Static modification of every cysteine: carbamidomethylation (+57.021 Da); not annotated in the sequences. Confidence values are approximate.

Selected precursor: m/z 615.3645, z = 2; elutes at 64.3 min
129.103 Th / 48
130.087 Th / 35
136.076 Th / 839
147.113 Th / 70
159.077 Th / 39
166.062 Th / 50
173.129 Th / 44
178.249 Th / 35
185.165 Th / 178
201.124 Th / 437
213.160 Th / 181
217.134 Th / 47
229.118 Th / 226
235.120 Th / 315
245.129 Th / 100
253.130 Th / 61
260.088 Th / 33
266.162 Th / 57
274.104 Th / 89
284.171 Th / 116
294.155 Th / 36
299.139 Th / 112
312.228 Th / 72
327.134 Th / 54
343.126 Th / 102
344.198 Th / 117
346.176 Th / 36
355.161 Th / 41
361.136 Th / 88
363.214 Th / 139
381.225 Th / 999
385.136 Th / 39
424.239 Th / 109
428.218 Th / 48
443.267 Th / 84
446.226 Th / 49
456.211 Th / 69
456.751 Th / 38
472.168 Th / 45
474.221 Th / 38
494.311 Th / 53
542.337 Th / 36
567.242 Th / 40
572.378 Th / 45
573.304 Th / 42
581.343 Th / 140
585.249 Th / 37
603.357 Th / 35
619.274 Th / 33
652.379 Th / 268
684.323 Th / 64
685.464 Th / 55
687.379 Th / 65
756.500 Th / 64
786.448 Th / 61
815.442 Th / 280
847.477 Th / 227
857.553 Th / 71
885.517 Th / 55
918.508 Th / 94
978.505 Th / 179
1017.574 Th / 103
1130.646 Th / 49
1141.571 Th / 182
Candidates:
1) VGSETALAQIIK 0.90
PTMs: none; Formula: C54H96N14O18; Calculated monoisotopic mass: 1228.7027 Da; Share of listed intensity explained: 8%; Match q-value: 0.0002; Residues whose order the peaks leave open: G2-E4, A8-I11
Peak annotations:
  147.11 y1+
  572.38 y5+
  685.46 y6+
  756.50 y7+
  857.55 y8+
  1130.65 y11+
  474.22 b5+
  130.09 y1-NH3+
  355.16 b4-H2O+
  456.21 b5-H2O+
  129.10 a2+
  446.23 a5+
Looks chimeric with: VETGDSIYYYASIPHK (3+), giving b2+ 229.12, y2+ 284.17, y3+ 381.23, y4+ 494.31, y5+ 581.34, y6+ 652.38, y7+ 815.44, y8+ 978.51, y9+ 1141.57

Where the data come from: Species sampled: Moorella thermoacetica ATCC 39073. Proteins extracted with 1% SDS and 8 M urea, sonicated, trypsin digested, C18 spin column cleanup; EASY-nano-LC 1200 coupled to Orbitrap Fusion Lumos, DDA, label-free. Conditions of this sample: strain: ATCC 39073. enzyme=trypsin. MS/MS on Orbitrap Fusion Lumos, fragmentation by HCD.